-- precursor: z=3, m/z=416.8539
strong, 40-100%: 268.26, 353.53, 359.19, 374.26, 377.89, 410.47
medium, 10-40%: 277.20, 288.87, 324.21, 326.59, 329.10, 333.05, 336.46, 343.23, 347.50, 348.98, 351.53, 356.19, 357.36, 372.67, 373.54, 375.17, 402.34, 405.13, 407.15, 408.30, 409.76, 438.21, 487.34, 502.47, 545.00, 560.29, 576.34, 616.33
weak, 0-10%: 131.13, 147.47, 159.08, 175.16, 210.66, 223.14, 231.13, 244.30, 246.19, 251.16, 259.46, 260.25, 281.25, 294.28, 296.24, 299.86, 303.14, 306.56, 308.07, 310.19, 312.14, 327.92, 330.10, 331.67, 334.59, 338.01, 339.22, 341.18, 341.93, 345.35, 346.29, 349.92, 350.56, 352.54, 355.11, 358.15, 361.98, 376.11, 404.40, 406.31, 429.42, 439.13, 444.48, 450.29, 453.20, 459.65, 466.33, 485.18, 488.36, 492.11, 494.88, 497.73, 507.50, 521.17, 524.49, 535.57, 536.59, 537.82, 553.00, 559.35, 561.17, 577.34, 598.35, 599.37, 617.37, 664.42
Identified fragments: 359.19 (b9 3+); 268.26 (b5-H3PO4 2+); 374.26 (y3); 277.20 (b2-NH3); 487.34 (y4); 616.33 (y5); 438.21 (b7 2+); 502.47 (b8 2+); 356.19 (y3-H2O); 231.13 (b3 2+); 488.36 (y4 M+1); 246.19 (y2); 175.16 (y1); 617.37 (y5 M+1); 453.20 (b8-H3PO4 2+); 294.28 (b2)
Interpretation: HRS[+79.9663]GDELQAR [near certain, 99%]
Formula: C46H78N19O20P
Intensity explained: 26%
Cleavages seen: 7 of 9
Protein: Ubiquitin carboxyl-terminal hydrolase 36 (Usp36, B1AQJ2)
Protein positions: 73-82
Species: Mus musculus

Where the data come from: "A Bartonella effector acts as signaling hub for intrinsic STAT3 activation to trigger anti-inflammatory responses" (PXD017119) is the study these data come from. Derived from Mus musculus. Sample conditions: strain: JAWS II; extract: TiO2 phosphopeptide enrichment. Measured on LTQ Orbitrap Elite. Low-resolution MS/MS; allow 0.5 m/z on fragment masses.